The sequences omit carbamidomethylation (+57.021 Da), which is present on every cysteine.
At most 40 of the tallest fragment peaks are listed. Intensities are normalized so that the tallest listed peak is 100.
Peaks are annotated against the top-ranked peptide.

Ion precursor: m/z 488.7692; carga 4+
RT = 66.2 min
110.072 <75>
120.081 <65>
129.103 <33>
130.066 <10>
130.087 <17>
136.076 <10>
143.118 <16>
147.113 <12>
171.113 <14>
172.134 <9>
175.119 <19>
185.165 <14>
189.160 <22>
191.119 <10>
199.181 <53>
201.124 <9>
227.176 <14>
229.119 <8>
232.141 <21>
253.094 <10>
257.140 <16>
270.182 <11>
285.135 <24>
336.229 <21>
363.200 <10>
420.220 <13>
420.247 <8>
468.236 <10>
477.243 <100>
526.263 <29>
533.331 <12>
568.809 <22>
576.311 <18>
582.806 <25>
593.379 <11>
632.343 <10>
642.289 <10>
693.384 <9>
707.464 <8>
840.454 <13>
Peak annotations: y5 at 477.243, immonium H at 110.072, b8²⁺ at 526.263, b9²⁺ at 582.806, y11-NH3²⁺ at 568.809, y1 at 175.119, y6 at 576.311, y4 at 420.220, LVG internal at 270.182, HD internal at 253.094, y3 at 363.200, b10²⁺ at 632.343, a2 at 201.124, b2 at 229.119
Leading candidate: LDK[GG]SQIHDIVLVGGSTR, probability 99%
Mods: a diglycine remnant of ubiquitin on K3; Formula: C83H142N26O28; Calculated mass: 1951.0487 Da; Error: -0.5 ppm; Share of listed intensity explained: 44%; Bond coverage: 9 of 16; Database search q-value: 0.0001; Protein: Heat shock cognate 71 kDa protein (HSPA8, P11142); Protein positions: 326-342; Species: Homo sapiens

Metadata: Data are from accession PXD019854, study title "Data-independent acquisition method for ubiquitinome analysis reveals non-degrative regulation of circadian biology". The sample material stems from Homo sapiens. Conditions of this sample: strain: U2OS; material: cells; treatment: MG132 (proteasome inhibitor); dose: 10 µM; time: 4 h; medium: DMEM with 10% fetal bovine serum; extract: diGly (K-ε-GG) antibody enrichment; fraction: pool P1. Proteins were cut into peptides with trypsin. Peptides were fragmented with HCD and the spectra were recorded on Q Exactive.